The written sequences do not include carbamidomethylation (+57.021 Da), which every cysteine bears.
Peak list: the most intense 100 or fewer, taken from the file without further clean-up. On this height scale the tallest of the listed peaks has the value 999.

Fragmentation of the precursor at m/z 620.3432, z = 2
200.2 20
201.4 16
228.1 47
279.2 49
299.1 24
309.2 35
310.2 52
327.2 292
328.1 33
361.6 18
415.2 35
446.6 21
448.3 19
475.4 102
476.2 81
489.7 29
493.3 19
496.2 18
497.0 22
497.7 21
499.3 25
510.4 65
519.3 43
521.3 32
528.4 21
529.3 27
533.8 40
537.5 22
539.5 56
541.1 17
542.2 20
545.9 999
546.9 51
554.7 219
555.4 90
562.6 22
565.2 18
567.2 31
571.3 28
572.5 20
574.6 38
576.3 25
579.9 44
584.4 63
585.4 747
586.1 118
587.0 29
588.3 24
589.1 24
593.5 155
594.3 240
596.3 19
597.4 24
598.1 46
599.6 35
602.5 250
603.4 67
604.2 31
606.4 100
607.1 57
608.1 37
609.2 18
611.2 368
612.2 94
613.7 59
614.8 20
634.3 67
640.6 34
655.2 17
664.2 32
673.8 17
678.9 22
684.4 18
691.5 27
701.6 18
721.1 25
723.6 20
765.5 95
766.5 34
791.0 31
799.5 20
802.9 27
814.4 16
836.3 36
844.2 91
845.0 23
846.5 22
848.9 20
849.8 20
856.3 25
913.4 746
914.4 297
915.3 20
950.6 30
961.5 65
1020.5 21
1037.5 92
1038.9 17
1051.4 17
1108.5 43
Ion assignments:
ion	m/z
y5	475.4
y6	606.4
y9	913.4
b2	228.1
b3	327.2
b5	521.3
b6	634.3
b7	765.5
b9	950.6
b10	1037.5
b11	1108.5
y6-H2O	588.3
y8-NH3	799.5
b3-H2O	309.2
b3-NH3	310.2
b10-NH3	1020.5
a3	299.1
prec-H2O++	611.2
b7 isotope	766.5
y9 isotope	914.4
Candidate: QVVPPLMNASAL (prob. 0.99)
Modified residues: none; Mass error: +2.1 ppm; Cleavages seen: 8 of 11; Neutral mass: 1238.672 Da; Order taken from the database: Q1-V2, N8-A9

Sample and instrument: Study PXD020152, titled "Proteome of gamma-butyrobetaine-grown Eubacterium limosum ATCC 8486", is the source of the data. The sample was obtained from Eubacterium limosum. Sample conditions: strain: ATCC 8486; genome: CP019962.1; material: cells; treatment: gamma-butyrobetaine as growth substrate; dose: 50 mM; medium: defined anaerobic low salt medium. For digestion, trypsin was used. Analysis was carried out on Orbitrap Fusion. Fragment m/z values are accurate only to about 0.5.